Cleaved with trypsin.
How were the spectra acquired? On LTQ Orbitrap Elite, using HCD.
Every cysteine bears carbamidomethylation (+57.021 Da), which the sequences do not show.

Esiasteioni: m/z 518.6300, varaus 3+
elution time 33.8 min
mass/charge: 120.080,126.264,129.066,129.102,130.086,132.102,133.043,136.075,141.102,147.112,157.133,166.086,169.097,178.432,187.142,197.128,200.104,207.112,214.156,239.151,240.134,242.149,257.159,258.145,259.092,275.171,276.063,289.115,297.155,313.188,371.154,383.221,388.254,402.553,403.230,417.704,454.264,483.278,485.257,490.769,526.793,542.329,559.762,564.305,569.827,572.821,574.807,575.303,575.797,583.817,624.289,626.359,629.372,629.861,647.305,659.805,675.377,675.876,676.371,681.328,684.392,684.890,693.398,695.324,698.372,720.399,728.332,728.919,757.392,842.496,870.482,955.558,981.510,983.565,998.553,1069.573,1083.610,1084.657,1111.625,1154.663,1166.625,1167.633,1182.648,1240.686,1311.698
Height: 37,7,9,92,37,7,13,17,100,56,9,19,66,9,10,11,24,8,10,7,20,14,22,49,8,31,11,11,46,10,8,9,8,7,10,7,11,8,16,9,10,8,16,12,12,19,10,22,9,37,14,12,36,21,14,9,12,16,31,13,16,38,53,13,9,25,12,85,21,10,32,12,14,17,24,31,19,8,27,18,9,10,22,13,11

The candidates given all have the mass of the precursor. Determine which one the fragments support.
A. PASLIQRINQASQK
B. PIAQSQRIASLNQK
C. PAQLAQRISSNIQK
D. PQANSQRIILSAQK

C, that is, PAQLAQRISSNIQK. A count of matched b and y ions gives 5 for A, 6 for B, 14 for C and 5 for D.

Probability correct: 0.99
Ions assigned: 129.102 (y1-H2O+), 130.086 (y1-NH3+), 141.102 (a2+), 147.112 (y1+), 169.097 (b2+), 200.104 (int AQ), 214.156 (int QL-CO), 242.149 (int QL), 257.159 (y2-H2O+), 258.145 (y2-NH3+), 275.171 (y2+), 289.115 (int SSN), 297.155 (b3+), 313.188 (int AQL), 383.221 (b7++), 388.254 (y3+), 483.278 (b9++), 526.793 (b10++), 564.305 (y10-NH3++), 572.821 (y10++), 574.807 (b11-H2O++), 575.303 (b11-NH3++), 583.817 (b11++), 629.372 (y11++), 684.392 (y12-H2O++), 684.890 (y12-NH3++), 693.398 (y12++), 720.399 (y13-NH3++), 728.919 (y13++), 1166.625 (b11+), 1167.633 (b11+ isotope), 1240.686 (y11-NH3+)